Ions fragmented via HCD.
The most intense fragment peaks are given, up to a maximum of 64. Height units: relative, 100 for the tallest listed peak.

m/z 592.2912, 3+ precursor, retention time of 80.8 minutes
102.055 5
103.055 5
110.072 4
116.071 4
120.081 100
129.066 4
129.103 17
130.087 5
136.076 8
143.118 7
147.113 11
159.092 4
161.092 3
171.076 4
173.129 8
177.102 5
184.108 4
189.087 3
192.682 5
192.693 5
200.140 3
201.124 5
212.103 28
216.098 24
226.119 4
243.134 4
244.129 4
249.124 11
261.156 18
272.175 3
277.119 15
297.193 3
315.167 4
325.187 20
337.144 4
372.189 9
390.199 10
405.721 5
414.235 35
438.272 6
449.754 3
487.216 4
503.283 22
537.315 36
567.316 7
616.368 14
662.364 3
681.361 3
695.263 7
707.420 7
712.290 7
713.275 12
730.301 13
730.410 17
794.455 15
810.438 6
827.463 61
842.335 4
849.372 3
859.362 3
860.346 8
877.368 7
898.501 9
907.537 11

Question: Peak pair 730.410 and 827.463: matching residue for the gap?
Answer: A residue mass of 97.053, that of proline (P), matches the observed gap of 97.053.

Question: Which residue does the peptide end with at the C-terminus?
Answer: The residue is lysine (K).

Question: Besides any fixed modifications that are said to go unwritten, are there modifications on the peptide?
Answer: Modifications to report: none.

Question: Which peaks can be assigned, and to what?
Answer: y1 +K 147.113; y2 +N 261.156; y3 +E 390.199; y4 +L 503.283; y5 +I 616.368; y6 +N 730.410; y7 +P 827.463; y7++ 414.235; y8 +A 898.501; y8++ 449.754; b2 +TN 216.098; b3 +V 315.167; b4 +G 372.189; b5 +D 487.216; b8 +EGG 730.301; b9 +F 877.368; y1-H2O 129.103; y1-NH3 130.087; y2-NH3 244.129; y7-NH3 810.438; y7-NH3++ 405.721; b8-H2O 712.290; b8-NH3 713.275; b9-H2O 859.362; b9-NH3 860.346; a9 849.372; internal PN-CO 184.108; internal PN 212.103; internal LE 243.134; internal PNI 325.187; internal PNIL 438.272; internal PNILE 567.316; internal PNILEN 681.361; imm(E) 102.055; imm(F) 120.081

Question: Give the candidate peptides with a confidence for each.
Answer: TNVGDEGGFAPNILENK 99%

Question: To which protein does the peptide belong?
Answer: Alpha-enolase (ENO1, P06733), residues 205 to 221.